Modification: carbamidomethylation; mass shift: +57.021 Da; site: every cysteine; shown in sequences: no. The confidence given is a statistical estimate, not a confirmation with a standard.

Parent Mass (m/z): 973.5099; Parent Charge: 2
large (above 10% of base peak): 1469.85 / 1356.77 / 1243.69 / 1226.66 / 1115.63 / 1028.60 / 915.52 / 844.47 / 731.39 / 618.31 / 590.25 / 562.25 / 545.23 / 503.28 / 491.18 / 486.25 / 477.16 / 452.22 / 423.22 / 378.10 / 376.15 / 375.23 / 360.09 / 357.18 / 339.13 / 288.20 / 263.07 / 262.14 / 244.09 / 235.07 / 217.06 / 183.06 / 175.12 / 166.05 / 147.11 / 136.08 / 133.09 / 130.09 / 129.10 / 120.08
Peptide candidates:
- VDN[Deamidated]M[Oxidation]IIQSIALLDQLDK, 0.95
Modifications: deamidation on N3 and oxidation on M4
Chemical formula: C84H144N20O30S
Calculated mass: 1945.0078 Da
Bonds covered: 13 of 16
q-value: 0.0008
Precursor neutral mass: 1945.005 Da
Order not shown by the fragments: V1-M4
Marked peaks: 147.11 y1; 262.14 y2; 375.23 y3; 503.28 y4; 618.31 y5; 731.39 y6; 844.47 y7; 915.52 y8; 1028.60 y9; 1115.63 y10; 1243.69 y11; 1356.77 y12; 1469.85 y13; 477.16 b4; 590.25 b5; 129.10 y1-H2O; 130.09 y1-NH3; 486.25 y4-NH3; 1226.66 y11-NH3; 562.25 a5; 235.07 int N[Deamidated]M[Oxidation]-CO; 244.09 int DQ; 263.07 int N[Deamidated]M[Oxidation]; 357.18 int LDQ; 376.15 int N[Deamidated]M[Oxidation]I; 378.10 int DN[Deamidated]M[Oxidation]; 491.18 int DN[Deamidated]M[Oxidation]I

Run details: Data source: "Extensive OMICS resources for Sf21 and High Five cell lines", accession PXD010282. Species listed for the study: Spodoptera frugiperda and Trichoplusia ni. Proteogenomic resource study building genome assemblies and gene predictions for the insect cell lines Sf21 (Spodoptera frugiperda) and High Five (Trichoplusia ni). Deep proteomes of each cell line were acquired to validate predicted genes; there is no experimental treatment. Sample conditions: strain: Sf21; material: cells; extract: tryptic peptides, high pH reversed-phase prefractionated; method: MaxQuant Andromeda peak list, HCD FTMS. The proteins had been digested by trypsin. Peaks come from MaxQuant's processed lists, in which most multiply charged fragments are given as 1+.